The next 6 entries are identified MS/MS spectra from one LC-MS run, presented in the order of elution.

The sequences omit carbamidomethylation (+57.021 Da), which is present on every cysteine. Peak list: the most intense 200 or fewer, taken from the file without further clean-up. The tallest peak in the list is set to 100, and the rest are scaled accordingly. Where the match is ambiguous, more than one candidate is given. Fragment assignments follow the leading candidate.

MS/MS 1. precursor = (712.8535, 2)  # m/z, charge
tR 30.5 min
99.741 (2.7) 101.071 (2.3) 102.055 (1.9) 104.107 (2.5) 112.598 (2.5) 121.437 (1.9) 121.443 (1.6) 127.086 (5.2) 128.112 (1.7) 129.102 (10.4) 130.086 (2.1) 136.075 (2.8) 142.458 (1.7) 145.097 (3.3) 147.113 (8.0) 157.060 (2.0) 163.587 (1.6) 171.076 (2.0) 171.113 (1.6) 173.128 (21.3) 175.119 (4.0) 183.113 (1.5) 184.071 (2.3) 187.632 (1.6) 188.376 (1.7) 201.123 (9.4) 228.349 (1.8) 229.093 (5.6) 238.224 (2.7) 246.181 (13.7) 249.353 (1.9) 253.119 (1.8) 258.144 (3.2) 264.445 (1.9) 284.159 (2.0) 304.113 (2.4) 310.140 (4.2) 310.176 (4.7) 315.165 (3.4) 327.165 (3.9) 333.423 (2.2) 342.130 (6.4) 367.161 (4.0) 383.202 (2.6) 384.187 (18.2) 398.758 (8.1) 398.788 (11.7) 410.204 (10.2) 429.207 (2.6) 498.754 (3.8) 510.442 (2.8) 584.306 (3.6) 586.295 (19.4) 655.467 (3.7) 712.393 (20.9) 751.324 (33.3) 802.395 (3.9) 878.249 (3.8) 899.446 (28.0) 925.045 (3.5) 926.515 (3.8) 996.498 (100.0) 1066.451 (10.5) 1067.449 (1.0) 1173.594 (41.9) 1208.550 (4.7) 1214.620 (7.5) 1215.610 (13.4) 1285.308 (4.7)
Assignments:
ion	m/z
y1	147.113
y2	246.181
y7	802.395
y8	899.446
y9	996.498
y9^2	498.754
b2	201.123
b3	258.144
b4	315.165
b5	429.207
y1-18	129.102
y1-17	130.086
b2-18	183.113
a2	173.128
internal-GGN	229.093
internal-PED	342.130
internal-PPSQ	410.204
imm Q	101.071
imm E	102.055
Possible sequences:
#1 SLGGNPPSQPEDVK - firm, 99%
Formula: C60H97N17O23 | Share of listed intensity explained: 45%

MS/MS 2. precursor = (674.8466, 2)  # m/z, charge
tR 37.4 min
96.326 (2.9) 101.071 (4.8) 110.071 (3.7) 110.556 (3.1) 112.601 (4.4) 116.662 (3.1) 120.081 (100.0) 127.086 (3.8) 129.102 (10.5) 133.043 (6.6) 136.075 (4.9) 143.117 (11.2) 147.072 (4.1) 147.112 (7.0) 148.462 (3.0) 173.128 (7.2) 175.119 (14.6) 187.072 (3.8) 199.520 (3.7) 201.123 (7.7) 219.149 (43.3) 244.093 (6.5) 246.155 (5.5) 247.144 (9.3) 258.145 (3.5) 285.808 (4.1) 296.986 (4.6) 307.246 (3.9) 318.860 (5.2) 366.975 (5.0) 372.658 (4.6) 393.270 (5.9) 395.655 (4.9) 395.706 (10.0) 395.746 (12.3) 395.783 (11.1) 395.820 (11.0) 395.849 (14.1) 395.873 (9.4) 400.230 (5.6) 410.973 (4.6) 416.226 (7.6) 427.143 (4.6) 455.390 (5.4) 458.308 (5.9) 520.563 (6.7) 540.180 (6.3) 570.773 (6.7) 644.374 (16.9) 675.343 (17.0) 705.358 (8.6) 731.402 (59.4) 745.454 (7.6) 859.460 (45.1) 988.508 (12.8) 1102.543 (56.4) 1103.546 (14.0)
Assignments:
ion	m/z
y1	175.119
y2	246.155
y4	458.308
y6	644.374
y7	731.402
y8	859.460
y9	988.508
y10	1102.543
b2	247.144
a2	219.149
internal-GE	187.072
internal-NE	244.093
imm Q	101.071
imm F	120.081
y10 M+1	1103.546
Possible sequences:
#1 FVNEQSGELVAR - firm, 99%
Formula: C58H93N17O20 | Share of listed intensity explained: 59% | Organism: Schistosoma mansoni

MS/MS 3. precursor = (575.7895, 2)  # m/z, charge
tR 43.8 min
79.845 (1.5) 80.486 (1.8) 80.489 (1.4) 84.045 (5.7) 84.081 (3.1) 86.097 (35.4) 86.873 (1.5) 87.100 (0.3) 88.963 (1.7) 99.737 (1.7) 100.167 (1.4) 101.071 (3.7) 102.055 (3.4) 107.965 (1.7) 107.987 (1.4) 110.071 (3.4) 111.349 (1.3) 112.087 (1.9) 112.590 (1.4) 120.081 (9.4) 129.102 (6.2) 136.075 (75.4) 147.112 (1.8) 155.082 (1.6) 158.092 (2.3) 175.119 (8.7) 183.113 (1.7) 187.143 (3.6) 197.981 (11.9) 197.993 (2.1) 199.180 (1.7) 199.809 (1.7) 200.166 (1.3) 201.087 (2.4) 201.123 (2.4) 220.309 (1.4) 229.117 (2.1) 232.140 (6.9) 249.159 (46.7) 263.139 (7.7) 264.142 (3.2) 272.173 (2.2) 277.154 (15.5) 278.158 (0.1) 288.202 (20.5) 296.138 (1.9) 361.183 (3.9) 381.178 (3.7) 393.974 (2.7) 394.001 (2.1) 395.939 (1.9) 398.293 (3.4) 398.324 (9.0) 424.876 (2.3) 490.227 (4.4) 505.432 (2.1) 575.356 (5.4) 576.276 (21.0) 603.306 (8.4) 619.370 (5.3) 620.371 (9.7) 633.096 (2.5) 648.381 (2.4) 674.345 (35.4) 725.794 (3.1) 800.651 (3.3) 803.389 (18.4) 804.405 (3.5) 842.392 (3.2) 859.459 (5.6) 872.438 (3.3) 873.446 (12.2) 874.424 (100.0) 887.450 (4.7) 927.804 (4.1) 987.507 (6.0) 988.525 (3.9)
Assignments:
ion	m/z
y1	175.119
y2	232.140
y3	361.183
y4	490.227
y5	603.306
y6	674.345
y7	803.389
y8	874.424
y9	987.507
b2	277.154
y1-17	158.092
a2	249.159
internal-AE	201.087
imm E-18	84.045
imm L/I	86.097
imm E	102.055
imm R-17	112.087
imm Y	136.075
imm L/I M+1	87.100
b2 M+1	278.158
Possible sequences:
#1 YLAEALEEGR - firm, 99%
Formula: C50H79N13O18 | Share of listed intensity explained: 62% | Organism: Schistosoma mansoni

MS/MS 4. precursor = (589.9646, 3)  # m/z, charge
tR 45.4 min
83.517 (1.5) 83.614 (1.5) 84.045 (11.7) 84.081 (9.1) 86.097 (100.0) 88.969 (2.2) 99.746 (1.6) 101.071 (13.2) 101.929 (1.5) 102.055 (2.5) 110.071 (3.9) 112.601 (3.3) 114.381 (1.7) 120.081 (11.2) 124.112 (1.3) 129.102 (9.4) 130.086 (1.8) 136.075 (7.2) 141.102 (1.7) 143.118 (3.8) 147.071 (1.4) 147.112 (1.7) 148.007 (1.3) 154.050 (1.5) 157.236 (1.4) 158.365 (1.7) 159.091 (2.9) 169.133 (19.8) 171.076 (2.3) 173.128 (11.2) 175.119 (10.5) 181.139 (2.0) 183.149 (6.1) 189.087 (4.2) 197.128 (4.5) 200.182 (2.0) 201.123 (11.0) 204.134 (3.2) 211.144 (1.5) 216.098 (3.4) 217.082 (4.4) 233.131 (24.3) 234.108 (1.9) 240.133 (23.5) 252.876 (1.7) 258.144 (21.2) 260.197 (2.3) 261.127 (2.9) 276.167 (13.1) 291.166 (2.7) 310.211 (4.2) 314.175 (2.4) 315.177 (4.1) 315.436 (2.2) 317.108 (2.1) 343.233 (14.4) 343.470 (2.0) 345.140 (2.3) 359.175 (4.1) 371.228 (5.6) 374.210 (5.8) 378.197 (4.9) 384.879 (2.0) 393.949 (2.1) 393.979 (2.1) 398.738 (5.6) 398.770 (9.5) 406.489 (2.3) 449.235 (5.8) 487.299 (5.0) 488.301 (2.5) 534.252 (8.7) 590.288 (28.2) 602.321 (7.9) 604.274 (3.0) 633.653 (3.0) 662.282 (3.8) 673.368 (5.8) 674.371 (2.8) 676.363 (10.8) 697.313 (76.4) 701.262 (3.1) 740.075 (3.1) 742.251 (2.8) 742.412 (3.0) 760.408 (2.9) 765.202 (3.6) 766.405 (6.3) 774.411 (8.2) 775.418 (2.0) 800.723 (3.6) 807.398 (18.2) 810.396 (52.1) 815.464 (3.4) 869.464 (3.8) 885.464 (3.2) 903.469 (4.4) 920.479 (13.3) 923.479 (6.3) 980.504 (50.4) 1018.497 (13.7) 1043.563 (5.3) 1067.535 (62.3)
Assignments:
ion	m/z
y1	175.119
y4	487.299
y5	602.321
y6	673.368
y7	774.411
b2	217.082
b3	345.140
a2	189.087
imm E-18	84.045
imm L/I	86.097
imm Q	101.071
imm E	102.055
y4 M+1	488.301
y6 M+1	674.371
y7 M+1	775.418
Possible sequences:
#1 SEQPIPVDQTADQIAR - good, 90%
Formula: C74H122N22O28 | Share of listed intensity explained: 20% | Organism: Schistosoma mansoni
Another precursor seems to contribute: ISGLIYEETR, charge 2, m/z 590.81; its peaks: b2 201.123, b3 258.144, y2 276.167, b4 371.228, y4 534.252, y5 697.313, y6 810.396, y7 923.479, y8 980.504, y9 1067.535

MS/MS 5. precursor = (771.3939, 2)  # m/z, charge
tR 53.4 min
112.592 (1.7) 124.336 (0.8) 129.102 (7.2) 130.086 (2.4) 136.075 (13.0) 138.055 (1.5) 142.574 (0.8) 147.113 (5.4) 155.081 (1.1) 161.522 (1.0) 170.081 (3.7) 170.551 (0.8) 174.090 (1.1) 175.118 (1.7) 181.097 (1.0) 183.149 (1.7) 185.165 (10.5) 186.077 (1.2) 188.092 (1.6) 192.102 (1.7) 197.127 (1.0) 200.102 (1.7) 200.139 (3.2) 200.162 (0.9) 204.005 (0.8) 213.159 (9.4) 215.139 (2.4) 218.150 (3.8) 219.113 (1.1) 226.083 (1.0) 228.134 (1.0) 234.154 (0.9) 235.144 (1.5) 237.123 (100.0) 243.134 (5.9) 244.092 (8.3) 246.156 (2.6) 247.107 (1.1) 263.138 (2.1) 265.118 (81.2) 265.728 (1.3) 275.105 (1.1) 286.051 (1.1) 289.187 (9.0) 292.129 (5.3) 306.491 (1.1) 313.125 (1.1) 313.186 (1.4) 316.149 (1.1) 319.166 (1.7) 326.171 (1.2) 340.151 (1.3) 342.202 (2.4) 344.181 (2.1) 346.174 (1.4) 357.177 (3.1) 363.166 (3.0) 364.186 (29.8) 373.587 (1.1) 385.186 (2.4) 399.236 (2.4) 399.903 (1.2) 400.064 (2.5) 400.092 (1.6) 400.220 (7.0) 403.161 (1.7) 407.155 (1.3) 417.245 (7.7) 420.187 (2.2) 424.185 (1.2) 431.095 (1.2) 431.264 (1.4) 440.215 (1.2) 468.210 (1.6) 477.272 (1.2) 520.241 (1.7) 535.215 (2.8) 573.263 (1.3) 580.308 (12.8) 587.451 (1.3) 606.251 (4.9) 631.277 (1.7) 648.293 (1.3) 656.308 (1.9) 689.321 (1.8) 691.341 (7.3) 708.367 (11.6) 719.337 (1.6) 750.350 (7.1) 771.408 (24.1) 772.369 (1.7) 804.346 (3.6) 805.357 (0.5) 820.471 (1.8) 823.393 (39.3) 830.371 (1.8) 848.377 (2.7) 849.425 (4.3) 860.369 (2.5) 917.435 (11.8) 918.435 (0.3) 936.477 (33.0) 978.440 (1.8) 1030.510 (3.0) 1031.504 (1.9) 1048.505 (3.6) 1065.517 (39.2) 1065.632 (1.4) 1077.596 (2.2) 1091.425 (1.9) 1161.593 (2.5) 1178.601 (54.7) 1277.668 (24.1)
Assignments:
ion	m/z
y1	147.113
y2	218.150
y3	289.187
y4	417.245
y5	580.308
y6	708.367
y7	823.393
y8	936.477
y9	1065.517
y10	1178.601
y11	1277.668
b2	265.118
b3	364.186
b4	477.272
y1-18	129.102
y1-17	130.086
y2-18	200.139
y4-18	399.236
y4-17	400.220
y6-17	691.341
b2-18	247.107
b3-18	346.174
a2	237.123
internal-VL-28	185.165
internal-QA	200.102
internal-VL	213.159
internal-LE-28	215.139
internal-YV-28	235.144
internal-LE	243.134
internal-DQ	244.092
internal-YV	263.138
internal-QY	292.129
internal-VLE	342.202
internal-IDQ	357.177
internal-YQA	363.166
internal-DQY	407.155
internal-QYQ	420.187
internal-IDQY	520.241
internal-DQYQ	535.215
imm Y	136.075
Possible sequences:
#1 TYVLEIDQYQAAK - firm, 99%
Formula: C70H108N16O23 | Share of listed intensity explained: 78% | Organism: Schistosoma mansoni
Another precursor seems to contribute: GVSGPIILDDEVNGR, charge 2, m/z 770.90; its peaks: y1 175.118, y6 689.321, y7 804.346, y8 917.435, y9 1030.510

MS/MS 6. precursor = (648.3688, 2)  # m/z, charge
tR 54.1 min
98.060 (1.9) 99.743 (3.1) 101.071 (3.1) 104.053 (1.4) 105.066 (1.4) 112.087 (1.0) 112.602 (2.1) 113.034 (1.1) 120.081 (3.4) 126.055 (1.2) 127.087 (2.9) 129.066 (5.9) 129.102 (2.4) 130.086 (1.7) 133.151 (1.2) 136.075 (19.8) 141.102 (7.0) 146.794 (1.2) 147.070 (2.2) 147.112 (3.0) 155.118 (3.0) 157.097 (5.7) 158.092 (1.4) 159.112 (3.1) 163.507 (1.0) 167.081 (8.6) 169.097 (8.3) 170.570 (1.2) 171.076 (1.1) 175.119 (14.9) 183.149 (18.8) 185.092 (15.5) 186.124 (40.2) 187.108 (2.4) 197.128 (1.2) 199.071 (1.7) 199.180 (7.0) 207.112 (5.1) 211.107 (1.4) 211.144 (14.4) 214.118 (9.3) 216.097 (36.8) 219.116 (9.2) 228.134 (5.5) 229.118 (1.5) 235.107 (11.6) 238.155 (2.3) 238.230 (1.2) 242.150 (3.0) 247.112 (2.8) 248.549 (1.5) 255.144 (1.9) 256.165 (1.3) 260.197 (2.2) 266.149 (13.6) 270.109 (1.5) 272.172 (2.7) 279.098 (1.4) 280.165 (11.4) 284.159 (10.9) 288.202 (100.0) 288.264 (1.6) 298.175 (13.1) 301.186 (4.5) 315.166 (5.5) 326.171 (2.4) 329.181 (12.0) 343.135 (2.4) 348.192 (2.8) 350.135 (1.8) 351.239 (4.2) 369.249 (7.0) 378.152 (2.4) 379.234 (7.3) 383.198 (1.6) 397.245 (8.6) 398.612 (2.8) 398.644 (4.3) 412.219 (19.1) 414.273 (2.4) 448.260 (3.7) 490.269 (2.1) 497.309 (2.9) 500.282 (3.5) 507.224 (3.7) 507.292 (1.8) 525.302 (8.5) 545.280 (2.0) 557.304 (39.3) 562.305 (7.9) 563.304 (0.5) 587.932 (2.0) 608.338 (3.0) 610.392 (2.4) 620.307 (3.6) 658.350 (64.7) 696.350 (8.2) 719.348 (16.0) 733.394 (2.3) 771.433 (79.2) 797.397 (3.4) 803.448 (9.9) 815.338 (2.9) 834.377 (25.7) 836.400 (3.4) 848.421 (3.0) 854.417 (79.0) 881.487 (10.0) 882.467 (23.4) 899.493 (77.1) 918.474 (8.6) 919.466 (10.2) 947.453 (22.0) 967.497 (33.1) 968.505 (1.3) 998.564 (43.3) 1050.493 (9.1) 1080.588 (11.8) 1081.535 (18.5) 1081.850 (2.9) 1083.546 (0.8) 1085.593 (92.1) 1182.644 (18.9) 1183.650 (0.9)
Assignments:
ion	m/z
y1	175.119
y2	288.202
y4	500.282
y5	557.304
y6	658.350
y7	771.433
y8	899.493
y9	998.564
y10	1085.593
y11	1182.644
b2	211.144
b3	298.175
b4	397.245
b5	525.302
y1-17	158.092
y8-18	881.487
y8-17	882.467
b3-18	280.165
b4-18	379.234
b5-18	507.292
a2	183.149
a4	369.249
a5	497.309
internal-PS-28	157.097
internal-SV-28	159.112
internal-PS-18	167.081
internal-SV-18	169.097
internal-PS	185.092
internal-SV	187.108
internal-VQ	228.134
internal-DL	229.118
internal-QL	242.150
internal-PSV-18	266.149
internal-GPD	270.109
internal-PSV	284.159
internal-SVQ	315.166
internal-PDL	326.171
internal-PSVQ	412.219
imm Q	101.071
imm R-17	112.087
y11 M+1	1183.650
Possible sequences:
#1 LPSVQLTGPDLR - firm, 99%
Formula: C57H98N16O18 | Share of listed intensity explained: 58% | Organism: Schistosoma mansoni
Another precursor seems to contribute: M[+15.9949]VMADLLCEAK, charge 2, m/z 648.80; its peaks: y1 147.112, b2 247.112, b3 378.152, y4 507.224, y5 620.307, y6 733.394, y7 848.421, y9 1050.493

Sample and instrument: The sample was taken from Schistosoma mansoni. Experimental condition: material: esophageal fragment of adult worm; time: adult, 45 days after mouse infection. Proteolytic enzyme: trypsin. The mass spectrometer was Q Exactive HF.